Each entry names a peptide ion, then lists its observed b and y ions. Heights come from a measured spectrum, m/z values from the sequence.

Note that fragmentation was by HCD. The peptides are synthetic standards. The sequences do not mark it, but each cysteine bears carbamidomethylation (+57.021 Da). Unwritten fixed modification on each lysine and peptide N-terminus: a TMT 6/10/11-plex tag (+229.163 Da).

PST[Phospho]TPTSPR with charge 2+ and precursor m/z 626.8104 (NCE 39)
[175.119, 0.480] y1
[272.172, 0.560] y2
[359.204, 0.220] y3
[414.255, 0.310] b2
[557.304, 1.000] y5
[658.352, 0.930] y6
[696.317, 0.080] b4

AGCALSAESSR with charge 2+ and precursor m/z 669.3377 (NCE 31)
[175.119, 0.580] y1
[262.151, 0.050] y2
[301.207, 0.490] b1
[349.183, 0.940] y3
[358.229, 0.180] b2
[518.259, 0.220] b3
[549.263, 0.120] y5
[589.297, 0.390] b4
[636.295, 0.300] y6
[702.381, 0.610] b5
[749.379, 0.170] y7
[789.413, 0.400] b6
[820.416, 0.200] y8
[860.450, 0.380] b7
[980.447, 0.140] y9
[989.492, 1.000] b8
[1037.468, 0.790] y10
[1076.524, 0.270] b9
[1163.556, 0.300] b10

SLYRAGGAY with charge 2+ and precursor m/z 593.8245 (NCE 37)
[182.081, 0.943] y1
[253.118, 0.314] y2
[310.140, 0.043] y3
[317.202, 0.386] b1
[375.229, 0.428] b4²⁺
[430.286, 0.800] b2
[439.258, 0.071] b6²⁺
[467.769, 0.243] b7²⁺
[503.288, 0.271] b8²⁺
[593.350, 1.000] b3
[757.363, 0.300] y7
[870.447, 0.571] y8
[934.531, 0.071] b7

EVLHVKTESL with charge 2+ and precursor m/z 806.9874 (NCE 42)
[110.071, 0.140] Imm-H
[359.213, 1.000] b1
[458.281, 0.840] b2
[521.808, 0.010] y7²⁺
[571.365, 0.840] b3
[582.879, 0.130] b6²⁺
[633.403, 0.040] b7²⁺
[697.924, 0.080] b8²⁺
[708.424, 0.650] b4
[741.440, 0.020] b9²⁺
[806.482, 0.410] y5
[807.493, 0.440] b5
[905.551, 0.200] y6
[1042.609, 0.170] y7
[1155.693, 0.060] y8
[1254.762, 0.030] y9

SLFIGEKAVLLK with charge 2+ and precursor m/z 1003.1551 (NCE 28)
[376.276, 1.000] y1
[430.286, 0.280] b2
[489.360, 0.520] y2
[565.407, 0.270] y6²⁺
[577.355, 0.440] b3
[602.444, 0.520] y3
[690.439, 0.580] b4
[701.512, 0.150] y4
[702.437, 0.150] b9²⁺
[758.979, 0.240] b10²⁺
[772.549, 0.120] y5
[788.516, 0.160] y10²⁺
[815.521, 0.560] b11²⁺
[845.058, 0.200] y11²⁺
[876.503, 0.340] b6
[1315.871, 0.260] y8
[1403.866, 0.240] b9
[1428.955, 0.140] y9
[1630.034, 0.140] b11

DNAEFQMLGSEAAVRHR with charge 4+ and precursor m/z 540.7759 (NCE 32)
[175.119, 0.250] y1
[312.178, 0.060] y2
[345.197, 0.030] b1
[355.214, 0.070] y6²⁺
[419.736, 0.010] y7²⁺
[459.240, 0.180] b2
[463.252, 0.080] y8²⁺
[491.762, 0.880] y9²⁺
[530.277, 0.390] b3
[548.305, 0.660] y10²⁺
[613.825, 0.550] y11²⁺
[638.385, 0.020] y5
[659.320, 1.000] b4
[677.854, 0.140] y12²⁺
[751.388, 0.040] y13²⁺
[806.388, 0.130] b5
[934.447, 0.120] b6
[1065.487, 0.030] b7

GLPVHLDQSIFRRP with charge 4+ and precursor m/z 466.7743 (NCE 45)
[116.071, 0.110] y1
[272.172, 0.050] y2
[287.192, 0.340] b1
[367.232, 0.040] b5²⁺
[388.232, 0.030] y6²⁺
[400.276, 1.000] b2
[452.262, 0.180] y7²⁺
[481.287, 0.020] b7²⁺
[497.328, 0.140] b3
[509.775, 0.060] y8²⁺
[566.317, 0.070] y9²⁺
[596.397, 0.190] b4
[634.847, 0.040] y10²⁺
[684.381, 0.020] y11²⁺
[733.456, 0.020] b5

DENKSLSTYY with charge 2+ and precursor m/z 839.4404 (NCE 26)
[345.145, 0.040] y2
[345.197, 0.130] b1
[474.240, 0.110] b2
[516.790, 0.090] b5²⁺
[573.332, 0.320] b6²⁺
[588.283, 0.040] b3
[616.848, 0.290] b7²⁺
[667.372, 0.680] b8²⁺
[748.904, 1.000] b9²⁺
[945.541, 0.030] b4
[1032.573, 0.020] b5
[1090.598, 0.030] y7
[1145.657, 0.050] b6
[1204.641, 0.090] y8
[1232.689, 0.020] b7
[1333.684, 0.120] y9

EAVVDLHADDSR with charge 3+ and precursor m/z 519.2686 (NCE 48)
[175.119, 0.180] y1
[262.151, 1.000] y2
[350.654, 0.070] y6²⁺
[359.213, 0.330] b1
[377.178, 0.140] y3
[430.250, 0.520] b2
[492.205, 0.050] y4
[529.318, 0.330] b3
[563.242, 0.170] y5
[628.387, 0.060] b4
[700.301, 0.030] y6
[743.414, 0.270] b5
[813.385, 0.010] y7
[856.498, 0.010] b6